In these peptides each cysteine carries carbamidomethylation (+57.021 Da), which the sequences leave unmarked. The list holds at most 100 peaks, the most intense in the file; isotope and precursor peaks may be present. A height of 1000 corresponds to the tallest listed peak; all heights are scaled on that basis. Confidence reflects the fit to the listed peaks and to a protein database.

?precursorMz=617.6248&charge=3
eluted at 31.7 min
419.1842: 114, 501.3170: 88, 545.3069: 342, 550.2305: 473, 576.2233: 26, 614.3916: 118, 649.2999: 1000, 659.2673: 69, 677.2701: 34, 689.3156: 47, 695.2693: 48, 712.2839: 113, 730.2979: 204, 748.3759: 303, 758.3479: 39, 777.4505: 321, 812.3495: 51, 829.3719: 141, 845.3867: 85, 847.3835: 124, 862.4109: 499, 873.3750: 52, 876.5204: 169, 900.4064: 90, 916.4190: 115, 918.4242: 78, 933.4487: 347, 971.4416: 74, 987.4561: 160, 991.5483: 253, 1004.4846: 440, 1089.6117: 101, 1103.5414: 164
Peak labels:
  419.1842 y3 +DER
  550.2305 y4 +M
  649.2999 y5 +V
  748.3759 y6 +V
  862.4109 y7 +N
  933.4487 y8 +A
  1004.4846 y9 +A
  1103.5414 y10 +V
  576.2233 b6
  677.2701 b7 +T
  847.3835 b9 +AV
  918.4242 b10 +A
  845.3867 y7-NH3
  916.4190 y8-NH3
  987.4561 y9-NH3
  659.2673 b7-H2O
  730.2979 b8-H2O
  829.3719 b9-H2O
  900.4064 b10-H2O
  971.4416 b11-H2O
Candidate: GTNSDTTAVAANVVMDER
Conf.: 0.99
Modified residues: none
Chemical formula: C73H123N23O31S
Mass error: +2.7 ppm
Intensity explained: 72%
Backbone bonds with an ion: 10 of 17
Observed mass: 1849.853 Da
Order taken from the database: G1-T6, D16-R18

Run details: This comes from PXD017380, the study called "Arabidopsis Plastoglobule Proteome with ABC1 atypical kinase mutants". Sample source (organism): Arabidopsis thaliana. Recorded for this sample: strain: Col-0; time: 2.5 weeks growth; medium: soil, 16 hour photoperiod. The proteins underwent trypsin digestion. For these measurements the instrument was Q Exactive.